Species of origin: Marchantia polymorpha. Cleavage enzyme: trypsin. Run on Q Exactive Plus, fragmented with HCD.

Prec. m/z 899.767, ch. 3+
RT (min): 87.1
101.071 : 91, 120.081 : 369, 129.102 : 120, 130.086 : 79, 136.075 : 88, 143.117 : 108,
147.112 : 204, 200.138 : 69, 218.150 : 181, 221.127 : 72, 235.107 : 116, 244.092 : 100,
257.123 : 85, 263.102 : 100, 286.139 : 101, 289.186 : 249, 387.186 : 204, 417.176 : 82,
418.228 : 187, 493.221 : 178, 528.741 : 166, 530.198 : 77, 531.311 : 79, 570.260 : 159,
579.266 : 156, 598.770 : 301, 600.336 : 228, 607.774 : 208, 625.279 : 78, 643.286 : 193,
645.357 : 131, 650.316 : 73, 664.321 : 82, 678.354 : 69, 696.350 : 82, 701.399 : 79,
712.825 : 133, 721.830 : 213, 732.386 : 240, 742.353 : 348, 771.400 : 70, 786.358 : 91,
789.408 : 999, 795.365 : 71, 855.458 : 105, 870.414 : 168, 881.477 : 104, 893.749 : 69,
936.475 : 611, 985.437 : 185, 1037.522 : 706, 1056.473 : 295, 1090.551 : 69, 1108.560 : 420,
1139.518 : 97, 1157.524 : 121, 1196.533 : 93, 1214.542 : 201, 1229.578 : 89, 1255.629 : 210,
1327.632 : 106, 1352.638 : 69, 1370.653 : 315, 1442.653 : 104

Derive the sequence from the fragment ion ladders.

The precursor appears at m/z 899.767 with charge 3+; its neutral mass is 2696.279 Da.

The y-ion series, read from the C-terminus, with a start of 19.018 (water plus a proton):
y1 147.112: +128.094 = K
y2 218.150: +71.038 = A
y3 289.186: +71.036 = A
y4 418.228: +129.042 = E
y5 531.311: +113.083 = L/I
y6 645.357: +114.046 = N
y7 732.386: +87.029 = S
y8 789.408: +57.022 = G
y9 936.475: +147.067 = F
y10 1037.522: +101.047 = T
y11 1108.560: +71.038 = A
y12 1255.629: +147.069 = F
y13 1370.653: +115.024 = D
Step from the last y ion to MH+: 1326.63 = an unresolved gap

b series, N-terminal end first, starting from the mass of a proton (1.007):
b(n) 530.198: +529.191 = an unresolved gap
b(n) 643.286: +113.088 = L/I
b(n) 742.353: +99.067 = V
b(n) 870.414: +128.061 = Q
b(n) 985.437: +115.023 = D
b(n) 1056.473: +71.036 = A
b(n) 1157.524: +101.051 = T
b(n) 1214.542: +57.018 = G
b(n) 1327.632: +113.090 = L/I
b(n) 1442.653: +115.021 = D

These steps get as far as <529.191>LVQDATGLDFATFGSNLEAAK, leaving the gaps open. L is written for L/I.

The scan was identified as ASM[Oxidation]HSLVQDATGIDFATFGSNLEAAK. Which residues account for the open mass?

529.191 Da is ASM[Oxidation]HS, whose residues add up to 529.195.
The peptide's calculated mass is 2696.275 Da.

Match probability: 99%
Peaks accounted for: imm Q 101.071, imm F 120.081, y1-H2O 129.102, y1-NH3 130.086, y1 147.112, y2-H2O 200.138, y2 218.150, DF-CO internal 235.107, QD internal 244.092, DF internal 263.102, GID internal 286.139, y3 289.186, TGID internal 387.186, y4 418.228, b9(2+) 493.221, b10(2+) 528.741, b5 530.198, y5 531.311, b11-H2O(2+) 570.260, b11(2+) 579.266, b12-H2O(2+) 598.770, b12(2+) 607.774, b6-H2O 625.279, b6 643.286, y6 645.357, b13(2+) 664.321, b7-CH4SO 678.354, b14-H2O(2+) 712.825, b14(2+) 721.830, y7 732.386, b7 742.353, y8-H2O 771.400, b15-H2O(2+) 786.358, y8 789.408, b15(2+) 795.365, b8 870.414, y9 936.475, b9 985.437, y10 1037.522, b10 1056.473, y11-H2O 1090.551, y11 1108.560, b11-H2O 1139.518, b11 1157.524, b12-H2O 1196.533, b12 1214.542, y12 1255.629, b13 1327.632, y13-H2O 1352.638, y13 1370.653, b14 1442.653